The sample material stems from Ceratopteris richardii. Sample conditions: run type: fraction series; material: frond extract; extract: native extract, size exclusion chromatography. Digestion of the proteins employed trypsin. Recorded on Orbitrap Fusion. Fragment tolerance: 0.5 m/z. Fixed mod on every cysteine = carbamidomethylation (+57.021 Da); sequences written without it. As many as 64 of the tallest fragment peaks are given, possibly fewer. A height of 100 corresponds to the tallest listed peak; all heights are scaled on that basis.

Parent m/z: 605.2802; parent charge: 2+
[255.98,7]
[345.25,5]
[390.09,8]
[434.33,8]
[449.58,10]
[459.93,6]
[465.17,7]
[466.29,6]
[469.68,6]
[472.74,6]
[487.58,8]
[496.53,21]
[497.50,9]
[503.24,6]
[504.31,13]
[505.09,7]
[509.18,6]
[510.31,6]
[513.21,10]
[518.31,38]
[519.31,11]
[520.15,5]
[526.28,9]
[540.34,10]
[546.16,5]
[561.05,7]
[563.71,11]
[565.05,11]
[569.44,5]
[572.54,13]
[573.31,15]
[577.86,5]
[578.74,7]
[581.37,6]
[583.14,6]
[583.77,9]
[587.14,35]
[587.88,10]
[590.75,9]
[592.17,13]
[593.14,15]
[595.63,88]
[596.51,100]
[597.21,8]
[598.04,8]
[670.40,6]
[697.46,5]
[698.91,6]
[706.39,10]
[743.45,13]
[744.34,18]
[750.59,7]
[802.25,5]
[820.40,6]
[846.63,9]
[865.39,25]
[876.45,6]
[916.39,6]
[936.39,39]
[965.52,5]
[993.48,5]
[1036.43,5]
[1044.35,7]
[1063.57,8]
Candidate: SSVADM[+15.9949]VNTGGR, 0.99
Theoretical neutral mass: 1208.5456 Da
Precursor mass error: +0.2 ppm
Backbone bonds with an ion: 5 of 11
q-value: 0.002
Protein: Cytosol aminopeptidase domain-containing protein (KP509_25G052500, A0A8T2RS95)
Residues: 455-466
Stretches of unproven order: D5-V7, T9-R12
Matched peaks: 390.09 is y4, 504.31 is y5, 865.39 is y8, 936.39 is y9, 518.31 is y10(2+), 345.25 is b4, 706.39 is b7, 820.40 is b8, 802.25 is b8-H2O, 596.51 is p-H2O(2+)